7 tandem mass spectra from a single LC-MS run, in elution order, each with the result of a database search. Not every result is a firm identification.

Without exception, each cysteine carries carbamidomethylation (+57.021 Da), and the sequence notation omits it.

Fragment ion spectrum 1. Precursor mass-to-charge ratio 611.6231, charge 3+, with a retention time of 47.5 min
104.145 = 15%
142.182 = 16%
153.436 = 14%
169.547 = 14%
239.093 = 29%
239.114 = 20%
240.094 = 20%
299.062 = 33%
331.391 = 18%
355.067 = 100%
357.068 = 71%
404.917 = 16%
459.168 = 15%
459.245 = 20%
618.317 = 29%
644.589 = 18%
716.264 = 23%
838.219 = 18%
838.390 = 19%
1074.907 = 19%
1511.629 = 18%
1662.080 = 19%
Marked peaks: {"618.317": "y6", "716.264": "b7", "239.114": "b2", "459.245": "y8++", "1511.629": "b14-NH3"}
What it could be: {"THTM(+15.99)GGDLSGK(+114.04)AQNASK": 0.90}

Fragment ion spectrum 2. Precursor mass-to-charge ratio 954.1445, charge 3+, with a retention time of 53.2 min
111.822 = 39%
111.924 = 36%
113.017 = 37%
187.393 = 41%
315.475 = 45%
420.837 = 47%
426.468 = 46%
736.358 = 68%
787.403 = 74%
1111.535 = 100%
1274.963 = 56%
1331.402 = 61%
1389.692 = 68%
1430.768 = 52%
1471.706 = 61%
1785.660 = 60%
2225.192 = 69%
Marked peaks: {"1111.535": "y21++", "787.403": "y6", "736.358": "y13++", "1471.706": "y13"}
What it could be: {"DKAPVQPQQSPAAAPGGTDEKPSGK(+114.04)ER": 0.60, "none of these": 0.40}

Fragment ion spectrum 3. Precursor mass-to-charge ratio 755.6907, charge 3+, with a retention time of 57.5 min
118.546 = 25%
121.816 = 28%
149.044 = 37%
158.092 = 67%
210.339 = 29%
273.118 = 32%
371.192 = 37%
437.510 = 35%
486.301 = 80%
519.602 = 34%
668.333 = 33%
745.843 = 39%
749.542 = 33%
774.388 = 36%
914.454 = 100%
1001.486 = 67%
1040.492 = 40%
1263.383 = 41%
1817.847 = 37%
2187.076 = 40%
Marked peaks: {"914.454": "y8", "486.301": "y4", "158.092": "a2", "1001.486": "y9", "1040.492": "y19++", "273.118": "b3"}
What it could be: {"NASSSQASTSTK(+114.04)SPSEDPLTR": 0.90}

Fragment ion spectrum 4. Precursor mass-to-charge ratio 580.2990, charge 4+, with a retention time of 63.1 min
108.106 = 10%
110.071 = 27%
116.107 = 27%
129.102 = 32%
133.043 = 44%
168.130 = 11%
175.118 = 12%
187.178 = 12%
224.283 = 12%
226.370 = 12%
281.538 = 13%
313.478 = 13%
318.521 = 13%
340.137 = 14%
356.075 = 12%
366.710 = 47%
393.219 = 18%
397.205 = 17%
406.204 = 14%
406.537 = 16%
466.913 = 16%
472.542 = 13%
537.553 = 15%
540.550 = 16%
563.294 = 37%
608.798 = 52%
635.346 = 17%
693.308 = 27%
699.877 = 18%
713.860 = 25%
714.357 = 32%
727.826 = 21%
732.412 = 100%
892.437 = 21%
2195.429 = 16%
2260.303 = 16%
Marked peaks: {"732.412": "y5", "608.798": "b11++", "366.710": "y5++", "133.043": "imm C(cam)", "714.357": "b13++ 13C", "110.071": "imm H", "713.860": "b13++", "892.437": "y6", "393.219": "y3", "635.346": "y4", "406.537": "b11+++ 13C", "406.204": "b11+++", "175.118": "y1"}
What it could be: {"LSHSGLRPHACPLCPK(+114.04)AFR": 0.90}

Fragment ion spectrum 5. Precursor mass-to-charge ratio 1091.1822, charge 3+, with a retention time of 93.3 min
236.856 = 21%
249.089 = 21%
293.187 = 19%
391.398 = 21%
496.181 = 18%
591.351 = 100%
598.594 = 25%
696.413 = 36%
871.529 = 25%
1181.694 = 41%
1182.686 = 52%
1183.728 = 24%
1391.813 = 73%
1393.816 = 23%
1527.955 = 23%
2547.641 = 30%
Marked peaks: {"591.351": "y10++", "1181.694": "y10", "696.413": "y12++", "871.529": "y7", "249.089": "b2"}
What it could be: {"TM(+15.99)LEDLGM(+15.99)DDEGDDDPVPLPNVNAAILK(+114.04)K": 0.40, "TM(+15.99)LEDLGM(+15.99)DDEGDDDPVPLPNVNAAILKK(+114.04)": 0.20, "none of these": 0.40}

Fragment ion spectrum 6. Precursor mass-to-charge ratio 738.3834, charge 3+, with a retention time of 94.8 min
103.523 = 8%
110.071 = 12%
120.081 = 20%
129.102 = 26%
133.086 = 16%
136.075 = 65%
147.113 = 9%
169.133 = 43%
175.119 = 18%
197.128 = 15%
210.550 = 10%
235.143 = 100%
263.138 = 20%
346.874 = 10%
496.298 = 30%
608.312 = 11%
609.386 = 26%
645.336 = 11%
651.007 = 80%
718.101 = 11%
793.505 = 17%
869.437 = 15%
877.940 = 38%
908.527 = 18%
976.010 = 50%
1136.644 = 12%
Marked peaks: {"235.143": "a2", "651.007": "y16+++", "136.075": "imm Y", "976.010": "y16++", "169.133": "internal-VP-CO", "877.940": "y14++", "496.298": "y4", "609.386": "y5", "263.138": "b2", "908.527": "y8", "175.119": "y1", "793.505": "y7", "197.128": "internal-VP", "869.437": "y14-NH3++", "1136.644": "y10", "110.071": "imm H"}
What it could be: {"YVPVSCEK(+114.04)EVDALLHLAR": 0.90}

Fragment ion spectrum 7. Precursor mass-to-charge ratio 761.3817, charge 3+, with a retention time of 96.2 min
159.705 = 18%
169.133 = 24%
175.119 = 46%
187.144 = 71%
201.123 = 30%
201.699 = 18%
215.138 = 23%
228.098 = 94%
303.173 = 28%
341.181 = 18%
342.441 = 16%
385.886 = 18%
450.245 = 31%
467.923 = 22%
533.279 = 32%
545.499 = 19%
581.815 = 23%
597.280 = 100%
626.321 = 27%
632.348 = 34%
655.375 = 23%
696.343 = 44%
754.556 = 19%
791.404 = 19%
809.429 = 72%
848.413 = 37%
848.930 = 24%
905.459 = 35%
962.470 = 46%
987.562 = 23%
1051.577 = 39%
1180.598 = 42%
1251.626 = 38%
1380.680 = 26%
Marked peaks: {"597.280": "y4", "228.098": "b3-H2O", "809.429": "y6", "187.144": "internal-TL-CO", "962.470": "y15++", "175.119": "y1", "696.343": "y5", "1180.598": "y8", "1051.577": "y7", "1251.626": "y9", "848.413": "y13++", "632.348": "y5-CH4SO", "533.279": "y4-CH4SO", "450.245": "y3", "201.123": "internal-LS", "303.173": "y2", "626.321": "y9++", "1380.680": "y10", "987.562": "y7-CH4SO", "581.815": "y8-H2O++", "215.138": "internal-TL", "341.181": "b4-H2O"}
What it could be: {"GSTLDLSDLEAEK(+114.04)LVM(+15.99)FQR": 0.99}

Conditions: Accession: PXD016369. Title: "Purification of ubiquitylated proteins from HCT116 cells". The analysed material came from Homo sapiens. The study asks which proteins become ubiquitylated when human colon carcinoma cells are exposed to hyperosmotic stress. HCT116 cells were treated with 0.2 M sucrose for 0, 15 or 30 min in two biological replicate experiments, and di-Gly (ubiquitin remnant) peptides were profiled label-free. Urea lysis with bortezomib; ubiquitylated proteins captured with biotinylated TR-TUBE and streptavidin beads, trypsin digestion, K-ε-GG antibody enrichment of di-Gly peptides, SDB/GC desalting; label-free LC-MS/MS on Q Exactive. Sample conditions: strain: HCT116; material: cells; health: colon carcinoma; treatment: untreated; dose: 0 M; time: 0 min; extract: di-Gly peptide enrichment of TUBE-captured ubiquitylated proteins. Digest: trypsin. Note that the instrument was Q Exactive.